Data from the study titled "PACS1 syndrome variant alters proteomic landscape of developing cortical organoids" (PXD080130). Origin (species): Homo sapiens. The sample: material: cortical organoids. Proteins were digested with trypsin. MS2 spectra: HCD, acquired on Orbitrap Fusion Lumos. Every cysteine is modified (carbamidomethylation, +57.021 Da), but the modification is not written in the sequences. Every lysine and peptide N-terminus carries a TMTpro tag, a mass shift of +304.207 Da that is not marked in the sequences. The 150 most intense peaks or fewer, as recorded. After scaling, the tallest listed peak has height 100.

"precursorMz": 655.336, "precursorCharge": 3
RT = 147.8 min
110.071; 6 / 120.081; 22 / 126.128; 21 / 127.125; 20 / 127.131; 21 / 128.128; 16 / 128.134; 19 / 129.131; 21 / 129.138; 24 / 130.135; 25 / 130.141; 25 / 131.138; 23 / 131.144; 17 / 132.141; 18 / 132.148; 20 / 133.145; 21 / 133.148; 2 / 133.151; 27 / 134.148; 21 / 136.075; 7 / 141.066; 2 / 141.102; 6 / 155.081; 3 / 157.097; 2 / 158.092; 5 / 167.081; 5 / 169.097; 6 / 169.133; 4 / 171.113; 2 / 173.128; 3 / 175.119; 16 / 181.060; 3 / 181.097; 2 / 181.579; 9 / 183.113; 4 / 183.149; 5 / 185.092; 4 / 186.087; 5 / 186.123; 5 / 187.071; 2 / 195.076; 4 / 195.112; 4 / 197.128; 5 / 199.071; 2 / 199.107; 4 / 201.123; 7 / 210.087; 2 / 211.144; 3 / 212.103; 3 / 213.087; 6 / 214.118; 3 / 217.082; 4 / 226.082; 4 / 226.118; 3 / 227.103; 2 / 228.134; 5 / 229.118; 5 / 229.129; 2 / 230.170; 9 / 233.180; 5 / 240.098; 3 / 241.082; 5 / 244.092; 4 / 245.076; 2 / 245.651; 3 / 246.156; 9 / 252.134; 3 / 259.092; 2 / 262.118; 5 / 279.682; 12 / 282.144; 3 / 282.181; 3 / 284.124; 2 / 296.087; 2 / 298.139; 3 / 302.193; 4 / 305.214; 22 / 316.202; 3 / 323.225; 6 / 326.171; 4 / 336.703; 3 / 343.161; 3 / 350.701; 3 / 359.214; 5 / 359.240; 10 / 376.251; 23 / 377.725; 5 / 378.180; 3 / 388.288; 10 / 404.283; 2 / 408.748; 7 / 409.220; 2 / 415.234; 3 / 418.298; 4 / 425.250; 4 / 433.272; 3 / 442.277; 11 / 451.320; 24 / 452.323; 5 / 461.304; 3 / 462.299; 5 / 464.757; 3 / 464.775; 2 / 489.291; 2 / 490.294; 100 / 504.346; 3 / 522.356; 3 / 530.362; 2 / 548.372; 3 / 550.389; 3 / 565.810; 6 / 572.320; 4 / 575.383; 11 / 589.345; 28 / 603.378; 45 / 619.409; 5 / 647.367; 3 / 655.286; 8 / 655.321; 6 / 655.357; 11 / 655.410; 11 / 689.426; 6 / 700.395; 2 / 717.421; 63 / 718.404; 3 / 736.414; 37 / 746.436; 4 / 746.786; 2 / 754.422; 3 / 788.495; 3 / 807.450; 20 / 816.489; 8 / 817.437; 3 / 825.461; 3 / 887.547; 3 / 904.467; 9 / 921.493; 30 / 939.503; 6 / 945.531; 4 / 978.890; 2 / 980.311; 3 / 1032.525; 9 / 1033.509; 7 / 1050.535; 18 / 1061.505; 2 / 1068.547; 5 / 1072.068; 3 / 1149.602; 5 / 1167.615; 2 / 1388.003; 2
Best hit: ANINVENAFFT[Phospho]LAR
Confidence: 99%
Could also be: none
Modified residues: phosphorylation on T11; Formula: C79[13C]7H136N21[15N]2O27P; Monoisotopic mass: 1962.9889 Da; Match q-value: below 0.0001; Protein match: Ras-related protein Rab-8A (RAB8A, P61006); Protein positions: 154-167; Taxon: Homo sapiens; Measured neutral mass: 1962.986 Da; Order not fixed by the main ion series: N7-T11
Fragment ions: 120.081 (Imm-F); 126.128 (tag reporter); 127.125 (tag reporter); 127.131 (tag reporter); 128.128 (tag reporter); 128.134 (tag reporter); 129.131 (tag reporter); 129.138 (tag reporter); 130.135 (tag reporter); 130.141 (tag reporter); 131.138 (tag reporter); 131.144 (tag reporter); 132.141 (tag reporter); 132.148 (tag reporter); 133.145 (tag reporter); 133.148 (tag reporter); 133.151 (tag reporter); 134.148 (tag reporter); 158.092 (y1-NH3+); 175.119 (y1+); 186.087 (internal NA); 186.123 (internal NV-CO); 201.123 (internal VE-CO); 214.118 (internal NV); 226.082 (internal EN-H2O); 228.134 (internal NI); 229.118 (internal VE); 229.129 (y2-NH3+); 244.092 (internal EN); 246.156 (y2+); 262.118 (y4-NH3++); 305.214 (intact tag); 343.161 (internal NVE); 359.240 (y3+); 376.251 (b1+); 442.277 (y4-H3PO4+); 462.299 (a2+); 490.294 (b2+); 575.383 (a3+); 589.345 (y5-H3PO4+); 603.378 (b3+); 689.426 (a4+); 700.395 (b4-NH3+); 717.421 (b4+); 736.414 (y6-H3PO4+); 788.495 (a5+); 807.450 (y7-H3PO4+); 816.489 (b5+); 921.493 (y8-H3PO4+); 945.531 (b6+); 1050.535 (y9-H3PO4+); 1149.602 (y10-H3PO4+)